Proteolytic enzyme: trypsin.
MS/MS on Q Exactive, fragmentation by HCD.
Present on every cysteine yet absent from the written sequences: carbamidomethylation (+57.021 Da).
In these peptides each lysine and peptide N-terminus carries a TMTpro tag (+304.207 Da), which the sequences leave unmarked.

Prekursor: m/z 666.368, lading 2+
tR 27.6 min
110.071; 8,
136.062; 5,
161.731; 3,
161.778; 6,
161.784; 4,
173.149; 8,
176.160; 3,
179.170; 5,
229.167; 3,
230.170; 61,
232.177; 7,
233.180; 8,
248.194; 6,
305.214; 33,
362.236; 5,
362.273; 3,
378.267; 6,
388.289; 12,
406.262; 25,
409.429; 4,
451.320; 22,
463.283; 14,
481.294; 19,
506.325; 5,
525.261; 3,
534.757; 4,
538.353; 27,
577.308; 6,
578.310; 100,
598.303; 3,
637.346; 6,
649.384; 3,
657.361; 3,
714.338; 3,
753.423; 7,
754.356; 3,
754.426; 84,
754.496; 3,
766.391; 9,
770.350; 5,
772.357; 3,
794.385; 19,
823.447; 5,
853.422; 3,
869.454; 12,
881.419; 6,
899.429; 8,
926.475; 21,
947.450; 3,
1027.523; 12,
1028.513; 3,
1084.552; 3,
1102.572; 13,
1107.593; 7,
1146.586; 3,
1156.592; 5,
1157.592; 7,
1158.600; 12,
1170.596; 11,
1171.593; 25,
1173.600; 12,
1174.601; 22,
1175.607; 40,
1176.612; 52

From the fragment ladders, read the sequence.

For precursor m/z 666.368 and charge 2+: neutral mass 1330.721 Da.

y series | from C-terminus | start H2O + H+ (19.018):
y1 451.320: +432.302 = K(+304.21)
y2 538.353: +87.033 = S
y4 754.426: +216.073 = tentatively D + T, or E + S, order unknown
y5 869.454: +115.028 = a gap consistent with D
y6 926.475: +57.021 = G
What is left from the last y ion to MH+: 405.25 = T with the terminal +304.21

Starting from a proton (1.007), the b series reads from the N-terminus:
b1 406.262: +405.255 = T with the terminal +304.21
b2 463.283: +57.021 = G
b3 578.310: +115.027 = a gap consistent with D
b5 794.385: +216.075 = tentatively D + T, or E + S, order unknown
b6 881.419: +87.034 = S
Final b -> MH+ less water: 432.30 = K(+304.21)

Sequence with mass gaps: TG[115.027][216.075]SK.

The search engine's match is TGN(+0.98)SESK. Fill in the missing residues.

115.027: N(+0.98), 115.027 by calculation
216.075: SE, 216.075 by calculation
The whole peptide comes to 1330.723 Da, against 1330.721 measured.

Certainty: 95%
Assignments: 451.32 (y1 +K), 538.35 (y2 +S), 754.43 (y4 +SE), 869.45 (y5 +N(+0.98)), 926.48 (y6 +G), 406.26 (b1 +T), 463.28 (b2 +G), 578.31 (b3 +N(+0.98)), 794.39 (b5 +SE), 881.42 (b6 +S), 649.38 (y3-H2O), 378.27 (a1), 766.39 (a5), 853.42 (a6), 657.36 (parent-H2O++), 305.21 (tag ion)